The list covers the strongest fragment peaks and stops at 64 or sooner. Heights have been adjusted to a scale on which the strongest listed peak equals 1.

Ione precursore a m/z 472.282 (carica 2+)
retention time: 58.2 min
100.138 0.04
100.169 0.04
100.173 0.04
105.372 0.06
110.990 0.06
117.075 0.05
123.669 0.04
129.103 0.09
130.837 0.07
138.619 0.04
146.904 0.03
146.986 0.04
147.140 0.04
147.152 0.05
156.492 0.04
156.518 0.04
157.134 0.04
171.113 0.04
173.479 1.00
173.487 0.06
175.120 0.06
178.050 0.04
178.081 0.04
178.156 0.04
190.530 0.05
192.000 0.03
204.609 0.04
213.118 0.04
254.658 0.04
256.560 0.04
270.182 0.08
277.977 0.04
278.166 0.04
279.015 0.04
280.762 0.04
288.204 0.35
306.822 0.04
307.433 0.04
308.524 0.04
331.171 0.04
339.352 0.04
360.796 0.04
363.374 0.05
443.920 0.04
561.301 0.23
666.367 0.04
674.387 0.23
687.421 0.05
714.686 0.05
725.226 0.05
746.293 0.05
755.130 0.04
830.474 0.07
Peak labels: y1 at 175.120, y2 at 288.204, y5 at 561.301, y6 at 674.387, y8 at 830.474, b2 at 171.113, b3 at 270.182
Likeliest peptide: LGVLTGDLR
Match confidence: 99%
Modifications: none | Elemental formula: C41H74N12O13 | Matched intensity: 26% | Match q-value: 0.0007 | From protein: Response regulator (DVU_2580, Q728M3) | Organism: Nitratidesulfovibrio vulgaris | Measured neutral mass: 942.549 Da | Order taken from the database: T5-D7

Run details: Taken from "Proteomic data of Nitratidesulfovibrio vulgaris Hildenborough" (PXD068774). The specimen is from Nitratidesulfovibrio vulgaris str. Hildenborough. Sample conditions: strain: Hildenborough DSM 644; material: whole cell pellet; treatment: no sulfamethoxazole; dose: 0 µM; medium: hydrogen, acetate, sulfate; time: day 31, late stationary phase; extract: tryptic digest of crude extract. For digestion, trypsin was used. The peptide ions were fragmented by HCD; the mass spectrometer was Orbitrap Fusion.